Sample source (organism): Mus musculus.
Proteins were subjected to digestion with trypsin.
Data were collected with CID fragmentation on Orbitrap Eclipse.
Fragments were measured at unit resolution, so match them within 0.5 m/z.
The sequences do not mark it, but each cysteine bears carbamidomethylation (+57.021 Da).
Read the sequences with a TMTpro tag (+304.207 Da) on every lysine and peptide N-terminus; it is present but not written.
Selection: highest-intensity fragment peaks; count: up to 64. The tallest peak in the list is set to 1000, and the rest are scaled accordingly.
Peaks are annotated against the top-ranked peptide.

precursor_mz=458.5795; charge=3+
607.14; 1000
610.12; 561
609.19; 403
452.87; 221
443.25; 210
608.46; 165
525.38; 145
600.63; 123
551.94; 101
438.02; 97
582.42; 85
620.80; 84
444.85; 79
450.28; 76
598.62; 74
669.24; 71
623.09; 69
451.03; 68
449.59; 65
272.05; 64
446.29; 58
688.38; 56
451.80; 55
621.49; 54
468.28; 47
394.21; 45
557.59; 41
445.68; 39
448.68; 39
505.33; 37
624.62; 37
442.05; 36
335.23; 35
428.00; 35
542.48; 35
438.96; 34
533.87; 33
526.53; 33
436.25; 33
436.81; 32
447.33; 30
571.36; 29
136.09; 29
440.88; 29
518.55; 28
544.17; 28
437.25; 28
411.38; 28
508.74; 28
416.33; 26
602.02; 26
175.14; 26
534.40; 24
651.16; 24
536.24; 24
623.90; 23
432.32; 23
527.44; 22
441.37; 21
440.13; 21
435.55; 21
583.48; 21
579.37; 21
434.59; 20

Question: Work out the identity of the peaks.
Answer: {"y_1": 175.14, "b_1": 468.28, "b_2": 582.42, "b_3": 669.24, "b_6^2+": 551.94, "b_7^2+": 600.63, "precursor-H2O^3+": 452.87, "immonium Y": 136.09, "b_2 M+1": 583.48}

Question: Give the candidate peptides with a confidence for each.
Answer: {"YNSYNRPR": "99%"}

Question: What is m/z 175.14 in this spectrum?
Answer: Peak m/z 175.14 -> y_1: the last residue (R), charge 1+.

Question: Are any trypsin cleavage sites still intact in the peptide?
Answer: Missed cleavages: none.

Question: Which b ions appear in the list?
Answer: b1, b2, b3, b6 and b7.